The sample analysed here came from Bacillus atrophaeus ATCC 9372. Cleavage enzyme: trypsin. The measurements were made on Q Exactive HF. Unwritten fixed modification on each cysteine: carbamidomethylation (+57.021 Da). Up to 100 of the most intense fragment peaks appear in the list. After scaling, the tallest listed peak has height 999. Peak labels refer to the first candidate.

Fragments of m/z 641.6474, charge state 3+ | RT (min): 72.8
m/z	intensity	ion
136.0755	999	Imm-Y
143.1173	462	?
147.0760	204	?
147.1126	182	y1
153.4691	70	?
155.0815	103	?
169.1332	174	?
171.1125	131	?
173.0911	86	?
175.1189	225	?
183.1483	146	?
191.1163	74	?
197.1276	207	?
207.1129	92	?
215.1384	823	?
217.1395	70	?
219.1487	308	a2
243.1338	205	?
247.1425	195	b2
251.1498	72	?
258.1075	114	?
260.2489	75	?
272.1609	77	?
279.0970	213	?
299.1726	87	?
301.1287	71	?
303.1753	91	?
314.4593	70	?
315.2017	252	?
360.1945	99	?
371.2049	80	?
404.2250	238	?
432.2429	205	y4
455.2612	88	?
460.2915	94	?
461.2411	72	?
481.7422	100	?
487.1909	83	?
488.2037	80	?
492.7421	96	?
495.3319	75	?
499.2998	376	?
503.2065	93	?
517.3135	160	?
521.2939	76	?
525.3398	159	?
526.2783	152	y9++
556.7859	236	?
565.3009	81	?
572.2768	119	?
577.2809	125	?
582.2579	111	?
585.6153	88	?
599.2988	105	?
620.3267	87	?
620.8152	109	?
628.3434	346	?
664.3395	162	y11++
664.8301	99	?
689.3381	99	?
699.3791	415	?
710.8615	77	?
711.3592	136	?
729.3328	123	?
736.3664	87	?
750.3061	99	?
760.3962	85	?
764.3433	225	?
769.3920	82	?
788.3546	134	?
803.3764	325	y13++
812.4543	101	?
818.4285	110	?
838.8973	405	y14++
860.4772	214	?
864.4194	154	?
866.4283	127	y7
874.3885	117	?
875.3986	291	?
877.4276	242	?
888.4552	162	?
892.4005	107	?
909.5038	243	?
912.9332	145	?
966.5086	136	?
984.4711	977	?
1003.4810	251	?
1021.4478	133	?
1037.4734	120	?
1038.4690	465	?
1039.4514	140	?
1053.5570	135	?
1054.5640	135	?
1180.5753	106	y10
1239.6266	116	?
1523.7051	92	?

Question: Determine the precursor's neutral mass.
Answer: Take the m/z, subtract 1.00728, multiply what remains by 3, and you get 1921.920 Da.

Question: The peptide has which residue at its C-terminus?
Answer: Lysine (K).

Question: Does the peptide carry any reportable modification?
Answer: Negative.

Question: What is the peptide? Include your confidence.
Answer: VFAYDFEGKRYDVGEK [0.99]
Likely interfering peptide: GHKDIAFVSGPLAEPINR [z=3] - 175.1189 [y1] | 499.2998 [y4] | 699.3791 [y6] | 769.3920 [b7] | 812.4543 [y7] | 909.5038 [y8] | 1053.5570 [y10]